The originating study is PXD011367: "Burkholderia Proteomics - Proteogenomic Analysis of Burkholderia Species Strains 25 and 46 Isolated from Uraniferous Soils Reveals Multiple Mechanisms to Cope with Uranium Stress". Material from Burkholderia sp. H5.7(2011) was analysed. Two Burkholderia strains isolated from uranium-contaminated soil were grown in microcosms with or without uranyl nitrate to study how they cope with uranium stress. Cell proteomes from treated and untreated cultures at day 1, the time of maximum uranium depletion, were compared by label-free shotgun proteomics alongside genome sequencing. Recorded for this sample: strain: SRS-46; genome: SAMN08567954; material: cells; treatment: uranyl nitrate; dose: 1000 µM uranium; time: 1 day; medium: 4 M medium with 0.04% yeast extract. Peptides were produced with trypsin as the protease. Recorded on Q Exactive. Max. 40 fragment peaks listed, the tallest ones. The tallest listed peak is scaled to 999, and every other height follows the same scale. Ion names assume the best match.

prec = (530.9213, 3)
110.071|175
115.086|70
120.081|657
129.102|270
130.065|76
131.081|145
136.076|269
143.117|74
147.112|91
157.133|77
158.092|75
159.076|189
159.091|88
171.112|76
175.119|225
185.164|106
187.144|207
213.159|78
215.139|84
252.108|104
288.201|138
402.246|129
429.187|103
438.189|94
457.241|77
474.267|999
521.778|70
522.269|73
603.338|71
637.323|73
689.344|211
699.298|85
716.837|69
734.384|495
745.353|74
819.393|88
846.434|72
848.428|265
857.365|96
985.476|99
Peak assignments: 110.071 [H immonium], 120.081 [F immonium], 131.081 [a(2)], 136.076 [Y immonium], 158.092 [y(1)-NH3], 159.076 [b(2)], 159.091 [W immonium], 175.119 [y(1)], 252.108 [internal-HN], 429.187 [b(7)^2+], 438.189 [internal-NWH], 457.241 [y(4)-NH3], 474.267 [y(4)], 637.323 [y(5)], 716.837 [y(11)^2+], 734.384 [y(6)], 745.353 [y(12)^2+], 848.428 [y(7)], 857.365 [b(7)], 985.476 [y(8)]
Ranking:
1) TGFNWHNPYPTTR [confident]
Modifications: none
Monoisotopic mass: 1589.7375 Da
Precursor mass error: +2.9 ppm
Explained intensity: 67%
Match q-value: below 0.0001
Neutral mass: 1589.742 Da
Residues the ladder does not order: F3-W5, P10-T12